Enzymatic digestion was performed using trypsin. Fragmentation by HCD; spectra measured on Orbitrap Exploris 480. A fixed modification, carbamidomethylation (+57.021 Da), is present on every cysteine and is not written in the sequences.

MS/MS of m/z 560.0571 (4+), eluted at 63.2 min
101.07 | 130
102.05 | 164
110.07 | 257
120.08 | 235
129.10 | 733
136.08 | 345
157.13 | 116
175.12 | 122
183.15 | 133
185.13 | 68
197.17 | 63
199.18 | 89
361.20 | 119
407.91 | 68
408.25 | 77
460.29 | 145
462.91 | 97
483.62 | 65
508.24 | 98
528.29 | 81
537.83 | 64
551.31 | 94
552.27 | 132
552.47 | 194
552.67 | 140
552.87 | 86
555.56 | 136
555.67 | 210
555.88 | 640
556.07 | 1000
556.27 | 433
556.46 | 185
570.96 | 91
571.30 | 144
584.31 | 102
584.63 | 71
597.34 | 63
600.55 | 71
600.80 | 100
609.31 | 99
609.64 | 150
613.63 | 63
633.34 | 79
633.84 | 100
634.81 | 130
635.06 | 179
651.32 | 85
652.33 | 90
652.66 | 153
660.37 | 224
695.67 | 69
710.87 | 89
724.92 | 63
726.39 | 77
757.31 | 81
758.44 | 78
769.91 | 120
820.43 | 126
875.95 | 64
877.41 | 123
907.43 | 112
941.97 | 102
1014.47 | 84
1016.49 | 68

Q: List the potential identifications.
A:
#1 KLLDQTSDDFHKVLHTAIR - near certain

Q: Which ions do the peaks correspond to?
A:
- 175.12: y1+
- 460.29: y4+
- 597.34: y5+
- 537.83: y9++
- 407.91: y10+++
- 726.39: y12++
- 769.91: y13++
- 820.43: y14++
- 941.97: y16++
- 1016.49: b9+
- 660.37: y11-NH3++
- 875.95: y15-NH3++
- 555.56: parent-H2O++++
- 101.07: Q immonium
- 110.07: H immonium
- 120.08: F immonium
- 408.25: y10+++ iso1

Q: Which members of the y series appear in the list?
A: y1, y4, y5, y9, y10, y12, y13, y14 and y16.

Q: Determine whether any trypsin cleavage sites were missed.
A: 2 missed: after K1 and K12.